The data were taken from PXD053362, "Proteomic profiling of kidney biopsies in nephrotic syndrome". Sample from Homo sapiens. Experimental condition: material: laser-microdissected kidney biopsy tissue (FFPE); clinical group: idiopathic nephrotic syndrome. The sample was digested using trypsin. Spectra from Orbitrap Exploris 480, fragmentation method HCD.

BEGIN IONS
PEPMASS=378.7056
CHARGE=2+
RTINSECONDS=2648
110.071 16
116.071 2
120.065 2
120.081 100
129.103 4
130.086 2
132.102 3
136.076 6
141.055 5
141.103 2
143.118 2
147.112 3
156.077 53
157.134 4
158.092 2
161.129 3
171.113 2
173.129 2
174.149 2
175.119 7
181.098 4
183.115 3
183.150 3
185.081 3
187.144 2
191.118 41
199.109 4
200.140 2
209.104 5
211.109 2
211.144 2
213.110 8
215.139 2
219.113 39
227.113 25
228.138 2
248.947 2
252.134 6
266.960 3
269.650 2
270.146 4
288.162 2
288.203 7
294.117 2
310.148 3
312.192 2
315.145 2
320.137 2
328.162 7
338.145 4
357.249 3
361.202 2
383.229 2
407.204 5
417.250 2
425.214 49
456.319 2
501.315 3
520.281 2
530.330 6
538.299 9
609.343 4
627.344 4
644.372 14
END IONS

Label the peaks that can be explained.
156.077	y1
227.113	y2
328.162	y3
425.214	y4
213.110	y4^2+
538.299	y5
269.650	y5^2+
219.113	b2
209.104	y2-H2O
310.148	y3-H2O
407.204	y4-H2O
191.118	a2
171.113	int PT-CO
181.098	int PT-H2O
183.150	int LP-CO
199.109	int PT
211.144	int LP
252.134	int PTA-H2O
270.146	int PTA
312.192	int LPT
383.229	int ALPT
110.071	imm. H
120.081	imm. F

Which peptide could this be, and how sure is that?
FALPTAH
Certainty: high, 99%
Other contenders: none

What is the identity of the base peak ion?
m/z 120.081, ion imm. F, the immonium ion of phenylalanine.

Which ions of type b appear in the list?
b2.